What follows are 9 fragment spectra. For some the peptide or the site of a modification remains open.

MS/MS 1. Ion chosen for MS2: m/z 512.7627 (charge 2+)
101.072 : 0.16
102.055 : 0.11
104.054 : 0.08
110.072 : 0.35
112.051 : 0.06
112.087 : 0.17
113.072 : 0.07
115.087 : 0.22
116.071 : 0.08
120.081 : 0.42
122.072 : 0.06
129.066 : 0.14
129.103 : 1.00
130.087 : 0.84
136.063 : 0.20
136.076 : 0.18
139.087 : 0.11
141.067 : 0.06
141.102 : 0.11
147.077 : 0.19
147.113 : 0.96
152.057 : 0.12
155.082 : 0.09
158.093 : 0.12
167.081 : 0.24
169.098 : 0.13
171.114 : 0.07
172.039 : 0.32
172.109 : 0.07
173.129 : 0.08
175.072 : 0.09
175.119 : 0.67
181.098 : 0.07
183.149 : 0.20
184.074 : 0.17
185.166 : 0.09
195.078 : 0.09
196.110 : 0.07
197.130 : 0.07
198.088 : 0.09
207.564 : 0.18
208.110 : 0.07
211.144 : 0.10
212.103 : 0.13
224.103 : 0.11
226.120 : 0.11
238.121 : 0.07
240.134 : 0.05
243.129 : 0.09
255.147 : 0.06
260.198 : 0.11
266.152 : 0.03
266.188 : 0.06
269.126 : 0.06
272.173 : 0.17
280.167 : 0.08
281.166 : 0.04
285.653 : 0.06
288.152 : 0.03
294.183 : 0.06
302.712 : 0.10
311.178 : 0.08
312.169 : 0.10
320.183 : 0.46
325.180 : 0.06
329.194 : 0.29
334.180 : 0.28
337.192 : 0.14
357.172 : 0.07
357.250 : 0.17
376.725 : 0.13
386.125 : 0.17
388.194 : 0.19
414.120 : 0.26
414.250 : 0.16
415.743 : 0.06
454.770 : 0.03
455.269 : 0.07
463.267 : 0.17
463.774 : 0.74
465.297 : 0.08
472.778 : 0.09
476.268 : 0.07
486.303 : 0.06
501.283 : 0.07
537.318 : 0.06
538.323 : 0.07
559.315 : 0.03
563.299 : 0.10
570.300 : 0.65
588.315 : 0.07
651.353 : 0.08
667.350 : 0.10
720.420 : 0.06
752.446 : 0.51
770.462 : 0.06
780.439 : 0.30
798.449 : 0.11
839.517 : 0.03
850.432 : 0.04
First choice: SSGRLS(+79.97)PLK
Confidence in the match: 95%
Other candidates: -
Annotation: 112.087 -> R-17 immonium; 129.103 -> y1-18; 130.087 -> y1-17; 147.077 -> a2; 147.113 -> y1; 175.072 -> b2; 260.198 -> y2; 285.653 -> b6-98(2+); 334.180 -> b7-98(2+); 357.250 -> y3; 388.194 -> b4; 414.250 -> SGRL internal; 463.774 -> precursor-98(2+); 501.283 -> b5; 570.300 -> b6-98; 667.350 -> b7-98; 780.439 -> b8-98; 839.517 -> y8-98

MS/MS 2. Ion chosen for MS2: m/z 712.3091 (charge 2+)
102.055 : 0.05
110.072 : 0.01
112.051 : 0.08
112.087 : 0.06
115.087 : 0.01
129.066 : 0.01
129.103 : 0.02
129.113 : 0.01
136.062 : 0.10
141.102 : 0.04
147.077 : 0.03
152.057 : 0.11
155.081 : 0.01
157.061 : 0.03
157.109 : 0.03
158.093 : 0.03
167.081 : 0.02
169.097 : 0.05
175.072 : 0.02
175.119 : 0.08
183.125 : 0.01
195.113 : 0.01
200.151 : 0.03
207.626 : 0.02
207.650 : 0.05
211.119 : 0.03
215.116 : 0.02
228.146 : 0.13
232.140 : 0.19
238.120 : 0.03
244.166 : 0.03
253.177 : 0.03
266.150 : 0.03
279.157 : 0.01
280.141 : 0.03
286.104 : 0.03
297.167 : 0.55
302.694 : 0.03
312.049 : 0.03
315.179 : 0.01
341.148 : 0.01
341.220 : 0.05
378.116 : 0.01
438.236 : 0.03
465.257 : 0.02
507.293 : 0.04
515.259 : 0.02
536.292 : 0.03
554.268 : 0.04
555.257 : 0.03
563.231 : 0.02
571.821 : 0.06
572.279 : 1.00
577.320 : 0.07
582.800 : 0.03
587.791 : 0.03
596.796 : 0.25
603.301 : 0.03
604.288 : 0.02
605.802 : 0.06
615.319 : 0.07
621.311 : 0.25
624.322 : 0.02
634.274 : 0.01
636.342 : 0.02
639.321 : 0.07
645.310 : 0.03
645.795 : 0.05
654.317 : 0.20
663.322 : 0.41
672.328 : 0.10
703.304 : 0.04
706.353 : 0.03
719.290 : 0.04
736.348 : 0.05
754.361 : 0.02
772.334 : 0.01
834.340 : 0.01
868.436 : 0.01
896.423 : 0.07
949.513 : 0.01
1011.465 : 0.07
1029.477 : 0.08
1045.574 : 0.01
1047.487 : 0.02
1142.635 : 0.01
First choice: none found

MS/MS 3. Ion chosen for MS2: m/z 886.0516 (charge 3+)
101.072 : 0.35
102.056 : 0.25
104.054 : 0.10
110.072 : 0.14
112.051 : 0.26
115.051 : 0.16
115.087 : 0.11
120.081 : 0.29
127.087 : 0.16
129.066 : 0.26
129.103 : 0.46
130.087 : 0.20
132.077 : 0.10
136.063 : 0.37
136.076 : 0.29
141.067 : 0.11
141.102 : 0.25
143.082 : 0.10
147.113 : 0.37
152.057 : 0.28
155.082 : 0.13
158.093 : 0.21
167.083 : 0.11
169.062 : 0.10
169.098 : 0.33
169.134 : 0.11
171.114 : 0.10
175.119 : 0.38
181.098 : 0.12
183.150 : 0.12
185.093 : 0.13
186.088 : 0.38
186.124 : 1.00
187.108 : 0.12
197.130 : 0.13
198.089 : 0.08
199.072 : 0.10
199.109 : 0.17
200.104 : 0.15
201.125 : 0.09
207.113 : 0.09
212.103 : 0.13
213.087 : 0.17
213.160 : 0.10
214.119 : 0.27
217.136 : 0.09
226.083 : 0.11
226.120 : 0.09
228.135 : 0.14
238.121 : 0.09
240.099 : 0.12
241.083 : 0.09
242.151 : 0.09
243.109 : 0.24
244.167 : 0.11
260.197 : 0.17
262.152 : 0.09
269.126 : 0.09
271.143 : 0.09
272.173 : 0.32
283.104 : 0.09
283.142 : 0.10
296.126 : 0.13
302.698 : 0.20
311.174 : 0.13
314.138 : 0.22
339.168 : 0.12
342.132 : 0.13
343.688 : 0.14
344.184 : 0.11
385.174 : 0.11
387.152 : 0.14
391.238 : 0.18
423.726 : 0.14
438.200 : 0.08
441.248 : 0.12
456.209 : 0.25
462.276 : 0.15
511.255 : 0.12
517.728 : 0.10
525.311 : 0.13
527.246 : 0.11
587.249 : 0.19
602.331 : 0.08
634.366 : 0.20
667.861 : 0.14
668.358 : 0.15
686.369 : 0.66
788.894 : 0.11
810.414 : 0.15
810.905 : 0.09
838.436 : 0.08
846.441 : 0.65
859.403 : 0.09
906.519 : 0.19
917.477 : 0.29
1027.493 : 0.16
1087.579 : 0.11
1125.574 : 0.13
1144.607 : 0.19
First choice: unidentified

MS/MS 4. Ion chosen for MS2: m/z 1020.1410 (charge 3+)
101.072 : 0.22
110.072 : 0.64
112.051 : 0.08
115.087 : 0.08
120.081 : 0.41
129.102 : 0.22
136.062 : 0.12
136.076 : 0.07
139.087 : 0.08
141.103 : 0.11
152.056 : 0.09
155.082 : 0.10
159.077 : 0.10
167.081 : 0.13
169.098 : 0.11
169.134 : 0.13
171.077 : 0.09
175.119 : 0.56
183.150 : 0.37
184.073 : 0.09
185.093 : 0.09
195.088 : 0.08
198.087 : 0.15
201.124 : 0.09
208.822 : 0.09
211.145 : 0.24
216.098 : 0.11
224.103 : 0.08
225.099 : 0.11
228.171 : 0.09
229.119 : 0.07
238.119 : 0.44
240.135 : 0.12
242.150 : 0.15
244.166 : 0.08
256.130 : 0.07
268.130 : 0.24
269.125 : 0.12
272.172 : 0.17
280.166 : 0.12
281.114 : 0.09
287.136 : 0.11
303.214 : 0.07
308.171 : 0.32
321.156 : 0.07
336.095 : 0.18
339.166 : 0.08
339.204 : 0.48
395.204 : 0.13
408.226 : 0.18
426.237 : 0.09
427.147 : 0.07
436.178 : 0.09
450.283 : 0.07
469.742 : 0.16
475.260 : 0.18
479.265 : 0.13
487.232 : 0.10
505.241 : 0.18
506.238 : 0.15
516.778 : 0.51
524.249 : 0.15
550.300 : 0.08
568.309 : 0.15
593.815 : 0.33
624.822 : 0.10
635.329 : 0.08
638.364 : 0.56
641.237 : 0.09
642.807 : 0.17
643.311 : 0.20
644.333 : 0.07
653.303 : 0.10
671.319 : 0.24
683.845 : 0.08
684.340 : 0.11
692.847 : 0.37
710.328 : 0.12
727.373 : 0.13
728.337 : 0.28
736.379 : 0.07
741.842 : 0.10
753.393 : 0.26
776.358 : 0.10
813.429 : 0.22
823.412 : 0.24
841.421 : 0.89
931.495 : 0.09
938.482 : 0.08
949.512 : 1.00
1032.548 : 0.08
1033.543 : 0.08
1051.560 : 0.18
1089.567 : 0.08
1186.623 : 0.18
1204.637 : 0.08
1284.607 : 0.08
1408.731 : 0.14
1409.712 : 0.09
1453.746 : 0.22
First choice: unassigned

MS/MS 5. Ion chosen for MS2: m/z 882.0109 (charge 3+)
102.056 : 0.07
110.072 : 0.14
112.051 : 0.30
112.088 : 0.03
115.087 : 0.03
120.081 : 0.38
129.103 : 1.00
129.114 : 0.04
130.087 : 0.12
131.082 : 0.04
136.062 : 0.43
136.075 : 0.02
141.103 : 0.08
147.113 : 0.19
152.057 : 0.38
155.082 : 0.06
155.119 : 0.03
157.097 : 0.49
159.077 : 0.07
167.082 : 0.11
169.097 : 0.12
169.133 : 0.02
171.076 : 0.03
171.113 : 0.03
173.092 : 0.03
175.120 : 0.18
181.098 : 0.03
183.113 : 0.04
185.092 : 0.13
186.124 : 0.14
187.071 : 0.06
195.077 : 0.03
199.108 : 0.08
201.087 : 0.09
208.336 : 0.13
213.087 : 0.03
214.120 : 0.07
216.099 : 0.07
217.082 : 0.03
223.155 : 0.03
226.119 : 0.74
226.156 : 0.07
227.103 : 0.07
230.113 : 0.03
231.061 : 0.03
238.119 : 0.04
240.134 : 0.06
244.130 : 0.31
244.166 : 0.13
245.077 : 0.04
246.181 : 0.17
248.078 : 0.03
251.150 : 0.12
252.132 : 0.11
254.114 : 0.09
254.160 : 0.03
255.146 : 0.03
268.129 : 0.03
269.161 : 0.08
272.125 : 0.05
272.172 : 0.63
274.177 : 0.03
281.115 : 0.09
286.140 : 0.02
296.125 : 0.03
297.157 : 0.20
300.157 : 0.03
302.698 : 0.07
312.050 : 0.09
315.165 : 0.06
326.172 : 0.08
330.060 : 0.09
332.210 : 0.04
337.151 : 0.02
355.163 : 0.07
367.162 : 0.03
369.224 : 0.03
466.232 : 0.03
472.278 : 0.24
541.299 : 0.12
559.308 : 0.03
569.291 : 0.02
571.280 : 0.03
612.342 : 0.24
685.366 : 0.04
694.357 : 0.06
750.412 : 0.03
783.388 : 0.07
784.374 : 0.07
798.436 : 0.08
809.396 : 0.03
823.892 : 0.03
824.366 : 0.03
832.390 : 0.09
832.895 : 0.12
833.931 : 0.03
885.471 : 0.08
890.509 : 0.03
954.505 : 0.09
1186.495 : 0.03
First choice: no peptide assigned

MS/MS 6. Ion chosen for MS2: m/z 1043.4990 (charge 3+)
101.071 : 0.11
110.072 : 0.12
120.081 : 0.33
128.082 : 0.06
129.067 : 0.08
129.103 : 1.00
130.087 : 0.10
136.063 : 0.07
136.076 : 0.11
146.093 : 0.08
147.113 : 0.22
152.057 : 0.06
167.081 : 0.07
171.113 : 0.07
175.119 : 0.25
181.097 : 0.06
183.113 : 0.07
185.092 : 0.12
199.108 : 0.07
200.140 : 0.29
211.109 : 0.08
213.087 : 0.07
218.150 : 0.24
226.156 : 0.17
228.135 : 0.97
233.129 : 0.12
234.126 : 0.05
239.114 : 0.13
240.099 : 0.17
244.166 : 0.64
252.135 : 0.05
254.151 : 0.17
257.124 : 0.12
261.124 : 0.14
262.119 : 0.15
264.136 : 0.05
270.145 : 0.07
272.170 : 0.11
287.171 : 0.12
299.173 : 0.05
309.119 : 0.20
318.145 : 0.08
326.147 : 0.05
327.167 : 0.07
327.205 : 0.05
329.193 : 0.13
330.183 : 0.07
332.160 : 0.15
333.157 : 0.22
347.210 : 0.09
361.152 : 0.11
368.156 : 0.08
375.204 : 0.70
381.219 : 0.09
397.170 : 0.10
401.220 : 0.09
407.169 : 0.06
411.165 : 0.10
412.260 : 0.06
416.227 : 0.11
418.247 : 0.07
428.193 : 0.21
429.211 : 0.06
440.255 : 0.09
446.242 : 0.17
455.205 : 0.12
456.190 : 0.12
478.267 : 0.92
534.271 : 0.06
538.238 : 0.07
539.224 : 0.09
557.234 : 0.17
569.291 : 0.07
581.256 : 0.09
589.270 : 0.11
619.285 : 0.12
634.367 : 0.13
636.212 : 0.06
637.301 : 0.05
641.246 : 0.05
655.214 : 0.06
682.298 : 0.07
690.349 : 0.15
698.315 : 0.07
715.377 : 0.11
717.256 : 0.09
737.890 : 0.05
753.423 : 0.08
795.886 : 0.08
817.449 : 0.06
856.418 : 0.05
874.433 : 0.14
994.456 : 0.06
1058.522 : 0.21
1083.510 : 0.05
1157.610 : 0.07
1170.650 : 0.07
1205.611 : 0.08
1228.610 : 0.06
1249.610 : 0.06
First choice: not identified

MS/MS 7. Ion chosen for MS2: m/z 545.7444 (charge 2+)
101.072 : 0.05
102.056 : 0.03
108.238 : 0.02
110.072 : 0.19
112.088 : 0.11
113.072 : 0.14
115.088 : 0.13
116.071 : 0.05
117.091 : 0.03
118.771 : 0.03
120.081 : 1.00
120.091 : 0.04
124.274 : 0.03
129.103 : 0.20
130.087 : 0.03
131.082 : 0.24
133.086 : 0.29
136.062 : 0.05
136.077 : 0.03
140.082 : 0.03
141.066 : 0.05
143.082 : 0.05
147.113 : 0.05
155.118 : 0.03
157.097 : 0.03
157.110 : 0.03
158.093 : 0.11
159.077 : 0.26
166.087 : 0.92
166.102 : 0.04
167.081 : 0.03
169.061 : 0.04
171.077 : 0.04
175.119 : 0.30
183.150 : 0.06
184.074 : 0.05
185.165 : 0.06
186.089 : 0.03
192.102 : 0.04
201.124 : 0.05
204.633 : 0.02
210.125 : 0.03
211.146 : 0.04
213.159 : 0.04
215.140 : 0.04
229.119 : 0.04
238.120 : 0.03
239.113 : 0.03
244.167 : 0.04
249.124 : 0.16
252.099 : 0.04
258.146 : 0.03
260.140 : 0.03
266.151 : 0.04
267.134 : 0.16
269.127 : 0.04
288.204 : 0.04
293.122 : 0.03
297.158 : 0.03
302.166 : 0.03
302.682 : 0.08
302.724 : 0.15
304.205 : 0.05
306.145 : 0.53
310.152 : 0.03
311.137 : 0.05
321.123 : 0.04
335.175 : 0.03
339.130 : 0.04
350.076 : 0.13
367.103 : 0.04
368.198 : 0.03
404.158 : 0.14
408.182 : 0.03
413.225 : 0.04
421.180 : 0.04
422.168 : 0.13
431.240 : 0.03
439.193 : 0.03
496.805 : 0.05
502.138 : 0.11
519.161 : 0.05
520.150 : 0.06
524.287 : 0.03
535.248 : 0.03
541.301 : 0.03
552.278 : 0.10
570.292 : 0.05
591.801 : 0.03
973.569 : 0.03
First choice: no peptide assigned

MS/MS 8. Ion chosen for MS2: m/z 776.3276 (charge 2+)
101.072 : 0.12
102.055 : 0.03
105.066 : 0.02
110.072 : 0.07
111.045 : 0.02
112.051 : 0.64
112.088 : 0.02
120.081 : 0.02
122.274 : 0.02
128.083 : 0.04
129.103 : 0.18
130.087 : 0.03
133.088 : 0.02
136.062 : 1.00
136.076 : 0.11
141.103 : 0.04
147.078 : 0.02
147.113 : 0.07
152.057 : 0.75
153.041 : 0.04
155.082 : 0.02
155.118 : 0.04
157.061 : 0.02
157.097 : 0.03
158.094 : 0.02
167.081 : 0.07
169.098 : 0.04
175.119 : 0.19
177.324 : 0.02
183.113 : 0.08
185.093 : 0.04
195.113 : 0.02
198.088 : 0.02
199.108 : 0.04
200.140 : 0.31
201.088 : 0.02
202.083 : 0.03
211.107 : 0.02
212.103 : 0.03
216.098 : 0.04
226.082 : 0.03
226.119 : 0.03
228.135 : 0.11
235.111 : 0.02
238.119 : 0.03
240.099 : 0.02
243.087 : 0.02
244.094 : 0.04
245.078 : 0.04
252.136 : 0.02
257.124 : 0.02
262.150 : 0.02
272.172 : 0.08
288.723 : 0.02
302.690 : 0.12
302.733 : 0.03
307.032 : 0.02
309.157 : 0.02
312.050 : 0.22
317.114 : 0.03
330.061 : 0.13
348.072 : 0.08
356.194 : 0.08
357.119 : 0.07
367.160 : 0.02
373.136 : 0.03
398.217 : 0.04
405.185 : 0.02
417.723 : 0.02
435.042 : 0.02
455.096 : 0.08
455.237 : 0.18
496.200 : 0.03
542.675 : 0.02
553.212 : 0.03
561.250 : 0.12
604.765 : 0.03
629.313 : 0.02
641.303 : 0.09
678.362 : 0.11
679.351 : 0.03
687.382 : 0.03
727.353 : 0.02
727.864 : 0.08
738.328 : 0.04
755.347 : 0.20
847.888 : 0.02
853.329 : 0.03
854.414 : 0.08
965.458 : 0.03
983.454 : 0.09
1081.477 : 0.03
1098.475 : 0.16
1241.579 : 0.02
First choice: NLQDEVNGEGPGS(+79.97)R
Confidence in the match: 98%
Other candidates: -
Annotation: 101.072 -> Q immonium; 102.055 -> E immonium; 112.088 -> R-17 immonium; 158.094 -> y1-17; 175.119 -> y1; 200.140 -> a2; 211.107 -> b2-17; 212.103 -> GPG internal; 226.082 -> GEG-18 internal; 228.135 -> b2; 244.094 -> GEG internal; 356.194 -> b3; 373.136 -> QDE internal; 398.217 -> y4-98; 455.237 -> y5-98; 496.200 -> y4; 553.212 -> y5; 641.303 -> y7-98; 755.347 -> y8-98; 853.329 -> y8; 854.414 -> y9-98; 983.454 -> y10-98; 1098.475 -> y11-98

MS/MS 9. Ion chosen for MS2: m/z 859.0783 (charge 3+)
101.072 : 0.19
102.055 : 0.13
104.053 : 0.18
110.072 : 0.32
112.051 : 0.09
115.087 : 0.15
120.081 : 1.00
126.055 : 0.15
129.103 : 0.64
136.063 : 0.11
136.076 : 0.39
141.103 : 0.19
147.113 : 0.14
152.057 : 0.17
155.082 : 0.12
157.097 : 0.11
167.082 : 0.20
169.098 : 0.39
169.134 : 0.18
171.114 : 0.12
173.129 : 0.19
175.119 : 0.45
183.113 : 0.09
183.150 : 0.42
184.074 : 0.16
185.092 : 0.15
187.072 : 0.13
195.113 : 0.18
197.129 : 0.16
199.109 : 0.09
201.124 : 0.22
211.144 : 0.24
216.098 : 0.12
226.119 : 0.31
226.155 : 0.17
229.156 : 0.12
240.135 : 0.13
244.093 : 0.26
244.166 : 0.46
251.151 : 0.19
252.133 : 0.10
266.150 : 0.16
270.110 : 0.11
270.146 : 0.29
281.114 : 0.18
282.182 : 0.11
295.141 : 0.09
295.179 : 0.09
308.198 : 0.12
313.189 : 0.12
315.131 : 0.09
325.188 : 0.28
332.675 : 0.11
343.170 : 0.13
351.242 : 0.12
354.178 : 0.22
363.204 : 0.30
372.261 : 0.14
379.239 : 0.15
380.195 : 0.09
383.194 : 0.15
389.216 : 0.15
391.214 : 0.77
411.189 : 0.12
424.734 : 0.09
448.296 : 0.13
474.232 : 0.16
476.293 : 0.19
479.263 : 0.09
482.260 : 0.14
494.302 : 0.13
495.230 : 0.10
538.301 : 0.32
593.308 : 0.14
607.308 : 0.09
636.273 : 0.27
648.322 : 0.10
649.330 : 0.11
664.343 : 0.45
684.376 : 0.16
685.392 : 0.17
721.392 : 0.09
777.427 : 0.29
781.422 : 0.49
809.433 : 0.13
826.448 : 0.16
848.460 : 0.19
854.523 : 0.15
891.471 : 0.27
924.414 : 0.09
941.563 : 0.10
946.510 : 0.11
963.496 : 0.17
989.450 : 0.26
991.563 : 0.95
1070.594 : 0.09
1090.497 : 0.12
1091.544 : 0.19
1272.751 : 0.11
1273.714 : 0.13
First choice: HLEVNALADQISMYPQQPQS(+79.97)PK picked at isotope +1
Confidence in the match: 90%
Other candidates: -
Annotation: 101.072 -> Q immonium; 102.055 -> E immonium; 104.053 -> M immonium; 110.072 -> H immonium; 129.103 -> y1-18; 136.076 -> Y immonium; 147.113 -> y1; 157.097 -> y3-98(2+); 226.155 -> y2-18; 240.135 -> b4(2+); 244.166 -> y2; 251.151 -> b2; 270.110 -> y4(2+); 313.189 -> y3-98; 315.131 -> ADQ internal; 332.675 -> b6(2+); 354.178 -> PQQ internal; 380.195 -> b3; 389.216 -> b7(2+); 424.734 -> b8(2+); 479.263 -> b4; 495.230 -> y8(2+); 538.301 -> y5-98; 593.308 -> b5; 636.273 -> y5; 664.343 -> b6; 777.427 -> b7; 848.460 -> b8; 891.471 -> y8-98; 963.496 -> b9; 989.450 -> y8; 1091.544 -> b10

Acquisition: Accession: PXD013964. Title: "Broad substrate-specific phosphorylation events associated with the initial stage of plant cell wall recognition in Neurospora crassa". Sample: Neurospora crassa. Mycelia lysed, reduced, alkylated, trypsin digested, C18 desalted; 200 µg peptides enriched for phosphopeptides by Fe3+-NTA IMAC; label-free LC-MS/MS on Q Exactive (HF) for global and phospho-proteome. Enzyme: trypsin.